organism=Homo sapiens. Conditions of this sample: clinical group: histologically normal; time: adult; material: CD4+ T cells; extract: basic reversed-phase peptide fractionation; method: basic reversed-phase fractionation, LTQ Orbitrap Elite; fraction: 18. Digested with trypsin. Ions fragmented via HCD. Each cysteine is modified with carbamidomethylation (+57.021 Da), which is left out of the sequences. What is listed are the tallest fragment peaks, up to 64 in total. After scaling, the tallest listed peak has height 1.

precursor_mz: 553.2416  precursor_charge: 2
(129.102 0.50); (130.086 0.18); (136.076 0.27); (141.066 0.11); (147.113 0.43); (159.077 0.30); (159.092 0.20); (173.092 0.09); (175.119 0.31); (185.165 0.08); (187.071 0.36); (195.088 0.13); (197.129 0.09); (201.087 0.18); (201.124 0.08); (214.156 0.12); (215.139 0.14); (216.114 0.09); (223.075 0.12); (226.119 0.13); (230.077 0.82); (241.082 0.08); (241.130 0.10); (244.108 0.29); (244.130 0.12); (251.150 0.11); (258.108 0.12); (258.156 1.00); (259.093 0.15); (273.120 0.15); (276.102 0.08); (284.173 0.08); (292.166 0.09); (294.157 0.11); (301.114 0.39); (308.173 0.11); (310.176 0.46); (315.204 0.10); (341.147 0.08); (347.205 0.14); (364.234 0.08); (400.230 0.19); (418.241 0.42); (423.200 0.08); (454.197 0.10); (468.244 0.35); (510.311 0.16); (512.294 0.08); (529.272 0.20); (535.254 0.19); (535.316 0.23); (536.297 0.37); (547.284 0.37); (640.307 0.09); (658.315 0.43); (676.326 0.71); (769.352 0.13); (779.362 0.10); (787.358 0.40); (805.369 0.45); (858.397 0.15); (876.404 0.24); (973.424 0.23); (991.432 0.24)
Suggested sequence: [Carbamyl]-ADAEEEAATR
Chance of being right: 0.99
Alternative assignments: nothing close
Theoretical neutral mass: 1104.4683 Da | Mass error: +0.3 ppm | Backbone bonds with an ion: 8 of 9 | From protein: Cytoplasmic dynein 1 intermediate chain 2 (DYNC1I2, Q13409) | Position in protein: 626-635 | Measured neutral mass: 1104.469 Da | Order not fixed by the main ion series: A8-T9
Ion assignments:
- 175.119: y(1)
- 347.205: y(3)
- 418.241: y(4)
- 547.284: y(5)
- 676.326: y(6)
- 805.369: y(7)
- 876.404: y(8)
- 991.432: y(9)
- 230.077: b(2)
- 301.114: b(3)
- 258.156: y(2)-18
- 400.230: y(4)-18
- 529.272: y(5)-18
- 658.315: y(6)-18
- 787.358: y(7)-18
- 858.397: y(8)-18
- 973.424: y(9)-18
- 273.120: a(3)
- 159.077: internal-DA-28
- 173.092: internal-AT
- 187.071: internal-DA
- 201.087: internal-AE
- 226.119: internal-AAT-18
- 241.082: internal-EE-18
- 244.130: internal-AAT
- 259.093: internal-EE